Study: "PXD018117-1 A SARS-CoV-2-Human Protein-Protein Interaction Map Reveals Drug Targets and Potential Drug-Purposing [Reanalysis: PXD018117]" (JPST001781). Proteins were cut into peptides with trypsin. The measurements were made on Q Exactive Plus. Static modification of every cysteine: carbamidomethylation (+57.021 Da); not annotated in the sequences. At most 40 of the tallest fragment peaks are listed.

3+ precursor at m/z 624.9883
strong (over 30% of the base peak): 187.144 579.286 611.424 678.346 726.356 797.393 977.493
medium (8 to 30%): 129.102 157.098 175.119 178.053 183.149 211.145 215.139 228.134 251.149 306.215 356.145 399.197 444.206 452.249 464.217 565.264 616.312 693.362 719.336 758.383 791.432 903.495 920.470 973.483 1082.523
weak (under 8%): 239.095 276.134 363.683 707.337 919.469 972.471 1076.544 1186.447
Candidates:
1) HLAEQFAVGEIITDMAK (prob. 99%)
PTMs: none; Bond coverage: 10 of 16; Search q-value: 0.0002; Neutral mass: 1871.943 Da; Order not shown by the fragments: H1-L2, A3-Q5, D14-K17
What each peak is: {"y1-H2O": 129.102, "internal AVG": 228.134, "b2": 251.149, "b6++": 363.683, "b7++": 399.197, "y4": 464.217, "y5": 565.264, "b5": 579.286, "y6": 678.346, "b6": 726.356, "y7": 791.432, "b7": 797.393, "y8": 920.470, "y9": 977.493, "b10": 1082.523}